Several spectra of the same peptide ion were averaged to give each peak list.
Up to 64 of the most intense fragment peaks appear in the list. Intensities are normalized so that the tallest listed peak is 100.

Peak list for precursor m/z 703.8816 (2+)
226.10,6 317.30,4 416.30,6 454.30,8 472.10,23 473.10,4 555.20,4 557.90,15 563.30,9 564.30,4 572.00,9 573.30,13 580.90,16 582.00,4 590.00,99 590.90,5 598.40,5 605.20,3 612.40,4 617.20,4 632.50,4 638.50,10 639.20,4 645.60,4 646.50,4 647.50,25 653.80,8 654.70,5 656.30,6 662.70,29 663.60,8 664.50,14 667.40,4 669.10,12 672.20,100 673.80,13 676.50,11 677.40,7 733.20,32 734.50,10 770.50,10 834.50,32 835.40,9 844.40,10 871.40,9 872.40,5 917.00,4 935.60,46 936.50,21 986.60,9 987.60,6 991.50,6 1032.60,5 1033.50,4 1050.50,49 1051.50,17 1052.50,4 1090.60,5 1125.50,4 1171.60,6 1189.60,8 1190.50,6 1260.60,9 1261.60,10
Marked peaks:
y11++ 590.00
y10 1050.50
y9 935.60
y8 834.50
y7 733.20
y12++ 647.50
b4 472.10
y9 13C 936.50
y10 13C 1051.50
y11-H2O++ 580.90
b5 573.30
y6 676.50
b8 844.40
y12-H2O++ 638.50
y5 563.30
b12 1260.60
y8 13C 835.40
b11 1189.60
b4-H2O 454.30
b11-H2O 1171.60
b6-H2O 656.30
b9 991.50
y4 416.30
b11 13C 1190.50
b10 1090.60
y10-H2O 1032.60
y3 317.30
y5 13C 564.30
b4 13C 473.10
b5-H2O 555.20
Peptide: LDKDTTGLM(ox)VVAK
Posterior probability: 99%
Formula: C60H107N15O21S
Theoretical neutral mass: 1405.7487 Da
Bond coverage: 12 of 12
Protein's organism: Escherichia coli
Residues the ladder does not order: none

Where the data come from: Sample from Escherichia coli. Fragmentation | CID. Fragment m/z values are accurate only to about 0.5.